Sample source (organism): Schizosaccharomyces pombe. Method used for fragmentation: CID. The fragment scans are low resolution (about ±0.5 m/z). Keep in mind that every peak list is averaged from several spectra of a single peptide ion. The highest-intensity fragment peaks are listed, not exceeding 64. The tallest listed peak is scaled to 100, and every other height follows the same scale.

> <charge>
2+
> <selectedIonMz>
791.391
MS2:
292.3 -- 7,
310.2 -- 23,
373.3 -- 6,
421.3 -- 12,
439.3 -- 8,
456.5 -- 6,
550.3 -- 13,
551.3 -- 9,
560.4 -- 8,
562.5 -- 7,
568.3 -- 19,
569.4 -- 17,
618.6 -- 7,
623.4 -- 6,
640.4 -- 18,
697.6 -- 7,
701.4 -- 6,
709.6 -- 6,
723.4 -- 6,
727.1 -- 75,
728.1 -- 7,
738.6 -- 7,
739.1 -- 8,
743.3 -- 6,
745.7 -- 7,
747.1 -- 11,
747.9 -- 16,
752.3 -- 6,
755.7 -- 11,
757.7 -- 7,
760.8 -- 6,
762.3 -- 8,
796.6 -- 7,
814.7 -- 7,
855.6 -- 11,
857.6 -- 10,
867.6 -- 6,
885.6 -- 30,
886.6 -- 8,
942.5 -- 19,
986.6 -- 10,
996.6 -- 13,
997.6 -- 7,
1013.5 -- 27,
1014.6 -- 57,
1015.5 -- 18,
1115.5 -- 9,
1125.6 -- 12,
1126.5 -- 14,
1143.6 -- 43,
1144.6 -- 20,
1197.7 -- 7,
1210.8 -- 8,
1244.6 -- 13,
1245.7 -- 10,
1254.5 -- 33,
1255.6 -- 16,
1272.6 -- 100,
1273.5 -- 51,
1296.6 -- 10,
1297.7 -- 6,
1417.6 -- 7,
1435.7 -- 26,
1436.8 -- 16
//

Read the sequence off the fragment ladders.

With a charge of 2+, the precursor at m/z 791.391 amounts to 1580.767 Da as a neutral molecule.

y ladder, read from the C-terminal end, beginning with water plus a proton (19.018):
y2 310.2: +291.2 = a gap that fits K/Q + Y (order open)
y4 568.3: +258.1 = tentatively E + E
y 855.6: +287.3 = a gap that fits M + R, or T + W (order open)
y 942.5: +86.9 = S
y 1013.5: +71.0 = A
y 1126.5: +113.0 = L/I
y 1197.7: +71.2 = A
y 1296.6: +98.9 = V
Final y -> MH+: 285.2 = a gap that fits E + R, or V + W (order open)

Reading from the N-terminal end, the b series starts at a proton (1.007):
b 569.4: +568.4 = a gap (residues unknown)
b 640.4: +71.0 = A
b 885.6: +245.2 = a gap that fits M + N (order open)
b 1014.6: +129.0 = E
b 1143.6: +129.0 = E
b 1272.6: +129.0 = E
b 1435.7: +163.1 = Y
Gap from the last b ion to MH+ - H2O: 128.1 = K/Q

From b 885.6, y 855.6 and the neutral mass: 158.4 = a gap that fits A + S, or G + T (order open)

These singly charged ions give only part of the sequence: {285.2}VALAS{158.4}EEEY(K/Q). Read L as L or I.

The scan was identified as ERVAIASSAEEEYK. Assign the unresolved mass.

285.2 = ER (calculated 285.144)
158.4 = SA (calculated 158.069)
Its calculated mass is 1580.768 Da, and the precursor gives 1580.767.

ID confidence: very high
Annotation:
  1272.6 b12
  727.1 y13++
  1014.6 b10
  1273.5 b12 isotope
  1143.6 b11
  885.6 b9
  1013.5 y9
  1435.7 b13
  310.2 y2
  1144.6 b11 isotope
  568.3 y4
  942.5 y8
  1015.5 b10 isotope
  640.4 b6
  569.4 b5
  1436.8 b13 isotope
  1126.5 y10
  1244.6 a12
  996.6 b10-H2O
  550.3 y4-H2O
  421.3 y3-H2O
  1125.6 b11-H2O
  855.6 y7
  1296.6 y12
  986.6 a10
  439.3 y3 or b4-NH3
  886.6 b9 isotope
  796.6 b8-H2O
  292.3 y2-H2O
  1197.7 y11
  1417.6 b13-H2O
  623.4 b6-NH3
  867.6 b9-H2O
  1297.7 y12 isotope